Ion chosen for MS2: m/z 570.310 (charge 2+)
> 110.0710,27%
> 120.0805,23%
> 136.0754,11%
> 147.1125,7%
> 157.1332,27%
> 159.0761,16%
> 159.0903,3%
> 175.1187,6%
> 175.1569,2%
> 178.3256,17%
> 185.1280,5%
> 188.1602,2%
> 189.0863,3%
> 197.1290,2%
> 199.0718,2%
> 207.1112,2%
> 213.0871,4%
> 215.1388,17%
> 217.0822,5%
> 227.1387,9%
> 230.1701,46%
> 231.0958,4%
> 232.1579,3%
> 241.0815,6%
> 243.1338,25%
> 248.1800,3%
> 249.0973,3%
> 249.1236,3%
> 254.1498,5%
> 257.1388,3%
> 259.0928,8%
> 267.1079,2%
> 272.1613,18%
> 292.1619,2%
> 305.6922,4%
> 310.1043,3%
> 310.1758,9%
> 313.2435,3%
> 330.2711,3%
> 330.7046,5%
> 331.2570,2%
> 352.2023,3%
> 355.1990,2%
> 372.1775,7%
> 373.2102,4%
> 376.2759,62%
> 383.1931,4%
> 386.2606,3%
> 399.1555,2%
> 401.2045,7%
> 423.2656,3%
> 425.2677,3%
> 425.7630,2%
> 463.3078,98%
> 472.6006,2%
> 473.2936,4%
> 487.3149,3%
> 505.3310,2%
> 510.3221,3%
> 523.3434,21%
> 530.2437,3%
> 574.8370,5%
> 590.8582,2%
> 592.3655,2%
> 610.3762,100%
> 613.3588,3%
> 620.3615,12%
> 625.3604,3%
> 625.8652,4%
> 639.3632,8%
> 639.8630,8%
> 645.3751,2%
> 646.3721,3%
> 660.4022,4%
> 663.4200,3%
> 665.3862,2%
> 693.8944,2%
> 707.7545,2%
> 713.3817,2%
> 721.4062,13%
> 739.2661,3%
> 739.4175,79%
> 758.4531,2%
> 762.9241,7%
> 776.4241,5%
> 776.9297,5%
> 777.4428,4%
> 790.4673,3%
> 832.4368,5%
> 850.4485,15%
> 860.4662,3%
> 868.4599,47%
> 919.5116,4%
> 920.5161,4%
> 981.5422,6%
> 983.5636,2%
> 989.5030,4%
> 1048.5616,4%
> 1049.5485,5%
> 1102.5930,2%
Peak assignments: 120.0805 -> Imm-F | 157.1332 -> internal-AL-CO | 159.0761 -> b2 | 185.1280 -> internal-AL | 215.1388 -> internal-LE-CO | 230.1701 -> whole tag | 231.0958 -> internal-EE-CO | 241.0815 -> internal-EE-H2O | 243.1338 -> internal-LE | 254.1498 -> b3-H2O | 259.0928 -> internal-EE | 272.1613 -> b3 | 372.1775 -> internal-LEE | 373.2102 -> a4 | 376.2759 -> y1 | 383.1931 -> b4-H2O | 401.2045 -> b4 | 463.3078 -> y2 | 530.2437 -> b5 | 592.3655 -> y3-H2O | 610.3762 -> y3 | 721.4062 -> y4-H2O | 739.4175 -> y4 | 850.4485 -> y5-H2O | 868.4599 -> y5 | 981.5422 -> y6
Peptide: SALEEFSK[TMT6plex] - 0.99
Mods: a TMT 6/10/11-plex tag on K8; Molecular formula: C48[13C]4H83N10[15N]O17; Explained intensity: 66%; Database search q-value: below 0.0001; Protein's organism: Homo sapiens; Precursor neutral mass: 1138.605 Da

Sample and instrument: Derived from Homo sapiens. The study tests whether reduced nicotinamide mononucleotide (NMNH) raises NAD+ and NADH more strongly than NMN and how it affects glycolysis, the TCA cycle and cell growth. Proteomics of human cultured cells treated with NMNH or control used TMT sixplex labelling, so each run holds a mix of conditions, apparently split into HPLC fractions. Proteins extracted in 8 M urea, reduced, alkylated, trypsin digested 14 h, TMT sixplex labelled, pooled, desalted, HPLC fractionated; nano-LC-MS/MS on Orbitrap Fusion Lumos in data-dependent acquisition. The sample: material: cultured cells. Protease used: trypsin. Fragmentation was carried out by HCD, with Orbitrap Fusion Lumos as the instrument.